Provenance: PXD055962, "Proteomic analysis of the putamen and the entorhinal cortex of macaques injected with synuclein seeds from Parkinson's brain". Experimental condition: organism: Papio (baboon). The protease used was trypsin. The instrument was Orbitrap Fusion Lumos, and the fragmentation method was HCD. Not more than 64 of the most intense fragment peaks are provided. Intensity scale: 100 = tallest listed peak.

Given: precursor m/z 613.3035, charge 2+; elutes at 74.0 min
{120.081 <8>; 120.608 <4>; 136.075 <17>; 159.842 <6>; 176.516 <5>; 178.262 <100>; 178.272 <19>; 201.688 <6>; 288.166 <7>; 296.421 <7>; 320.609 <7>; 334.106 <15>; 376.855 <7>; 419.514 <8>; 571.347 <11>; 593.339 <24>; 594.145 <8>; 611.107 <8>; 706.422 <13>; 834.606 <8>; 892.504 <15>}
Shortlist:
  DAM[+15.9949]WIGFLTR, probability 0.90
Calculated monoisotopic mass: 1224.5961 Da; Error: -3.0 ppm; Share of listed intensity explained: 27%; Bond coverage: 3 of 9; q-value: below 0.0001; Stretches of unproven order: D1-M3, G6-R10
Interpreted peaks:
* 593.339 = y_5
* 706.422 = y_6
* 892.504 = y_7
* 334.106 = b_3
* 288.166 = y_5-H2O(2+)
* 120.081 = imm F